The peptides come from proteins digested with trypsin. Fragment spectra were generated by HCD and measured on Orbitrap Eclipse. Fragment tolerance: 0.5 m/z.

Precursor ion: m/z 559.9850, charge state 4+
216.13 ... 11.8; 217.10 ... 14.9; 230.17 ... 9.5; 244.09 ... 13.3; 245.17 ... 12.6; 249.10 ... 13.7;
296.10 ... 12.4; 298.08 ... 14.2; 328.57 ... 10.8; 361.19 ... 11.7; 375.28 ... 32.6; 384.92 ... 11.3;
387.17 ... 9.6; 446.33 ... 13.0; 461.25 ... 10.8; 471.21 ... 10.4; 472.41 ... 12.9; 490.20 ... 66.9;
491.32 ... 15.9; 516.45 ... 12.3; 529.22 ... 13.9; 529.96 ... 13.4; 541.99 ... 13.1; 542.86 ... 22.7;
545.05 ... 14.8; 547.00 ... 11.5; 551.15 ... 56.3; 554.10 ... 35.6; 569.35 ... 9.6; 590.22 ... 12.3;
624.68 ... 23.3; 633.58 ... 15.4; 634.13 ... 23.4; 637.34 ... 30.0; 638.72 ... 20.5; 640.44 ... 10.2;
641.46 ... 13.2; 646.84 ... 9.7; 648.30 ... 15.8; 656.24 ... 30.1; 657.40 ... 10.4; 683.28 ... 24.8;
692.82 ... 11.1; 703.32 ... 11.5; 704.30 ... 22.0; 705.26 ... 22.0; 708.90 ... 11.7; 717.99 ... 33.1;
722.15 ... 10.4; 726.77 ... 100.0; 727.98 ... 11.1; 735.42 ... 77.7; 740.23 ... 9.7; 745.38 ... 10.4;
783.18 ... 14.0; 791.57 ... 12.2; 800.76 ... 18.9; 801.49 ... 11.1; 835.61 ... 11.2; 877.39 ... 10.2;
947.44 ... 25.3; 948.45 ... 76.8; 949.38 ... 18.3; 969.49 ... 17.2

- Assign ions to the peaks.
  375.28 is y3, 490.20 is y4, 637.34 is y5, 969.49 is y8, 554.10 is y9++, 683.28 is y11++, 726.77 is y12++, 791.57 is y13++, 296.10 is b3, 656.24 is b6, 735.42 is b13++, 800.76 is b14++, 717.99 is y12-H2O++, 491.32 is y4 iso1, 657.40 is b6 iso1

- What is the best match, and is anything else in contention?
  ASHMNDESVC(cam)HSNMFDSIR - secure, 99%

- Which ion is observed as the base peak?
  m/z 726.77, ion y12++, the last 12 residues (SVCHSNMFDSIR), charge 2+.

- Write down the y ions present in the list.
  y3, y4, y5, y8, y9, y11, y12 and y13.

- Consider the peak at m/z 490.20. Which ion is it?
  The signal at m/z 490.20 corresponds to y4, namely the last 4 residues (DSIR), charge 1+.